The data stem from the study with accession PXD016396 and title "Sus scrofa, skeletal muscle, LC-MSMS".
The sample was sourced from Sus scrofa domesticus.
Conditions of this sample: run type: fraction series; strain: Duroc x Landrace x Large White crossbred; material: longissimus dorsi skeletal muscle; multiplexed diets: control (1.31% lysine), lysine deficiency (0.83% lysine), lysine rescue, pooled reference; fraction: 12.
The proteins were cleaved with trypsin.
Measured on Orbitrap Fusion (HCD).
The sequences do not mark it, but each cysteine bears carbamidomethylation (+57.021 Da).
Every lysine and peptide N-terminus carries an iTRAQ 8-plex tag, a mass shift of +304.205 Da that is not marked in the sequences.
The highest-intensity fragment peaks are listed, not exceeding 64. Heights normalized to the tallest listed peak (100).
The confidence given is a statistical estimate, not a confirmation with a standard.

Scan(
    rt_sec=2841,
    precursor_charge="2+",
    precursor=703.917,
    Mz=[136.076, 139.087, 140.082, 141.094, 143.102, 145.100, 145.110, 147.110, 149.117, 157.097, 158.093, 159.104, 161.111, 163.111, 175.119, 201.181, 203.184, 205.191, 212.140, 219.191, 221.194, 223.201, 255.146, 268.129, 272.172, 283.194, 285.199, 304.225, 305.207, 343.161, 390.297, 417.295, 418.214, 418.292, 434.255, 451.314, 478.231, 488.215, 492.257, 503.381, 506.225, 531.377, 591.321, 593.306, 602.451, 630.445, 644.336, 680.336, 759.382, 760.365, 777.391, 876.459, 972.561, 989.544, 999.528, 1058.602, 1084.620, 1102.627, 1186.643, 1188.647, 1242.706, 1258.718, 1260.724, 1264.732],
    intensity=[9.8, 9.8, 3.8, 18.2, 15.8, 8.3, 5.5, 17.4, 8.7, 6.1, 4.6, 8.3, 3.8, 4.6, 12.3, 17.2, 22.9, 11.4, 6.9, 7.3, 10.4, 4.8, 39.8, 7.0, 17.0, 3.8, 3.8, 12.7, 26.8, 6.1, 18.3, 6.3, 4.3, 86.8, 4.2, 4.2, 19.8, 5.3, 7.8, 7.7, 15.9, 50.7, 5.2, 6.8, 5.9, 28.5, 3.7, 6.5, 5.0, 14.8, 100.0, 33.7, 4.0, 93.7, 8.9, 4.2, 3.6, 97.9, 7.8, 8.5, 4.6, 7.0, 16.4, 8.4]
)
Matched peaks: y7 = 777.39 | y9 = 989.54 | b2 = 531.38 | y2-17 = 255.15 | y8 = 876.46 | b3 = 630.45 | y2 = 272.17 | int(PSTGY) = 506.23 | y7-17 = 760.37 | y1 = 175.12 | Imm-Y = 136.08 | y4 = 492.26 | y5 = 593.31 | y6 = 680.34 | int(PSTG) = 343.16 | a3 = 602.45 | y7-18 = 759.38 | y1-17 = 158.09
Assignment: ILVPSTGYPR
Reliability: almost certain, 99%
Modified residues: only the fixed ones; Formula: C58[13C]7H107N16[15N]O17; Monoisotopic mass: 1405.8236 Da; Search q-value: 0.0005; Order not fixed by the main ion series: G7-Y8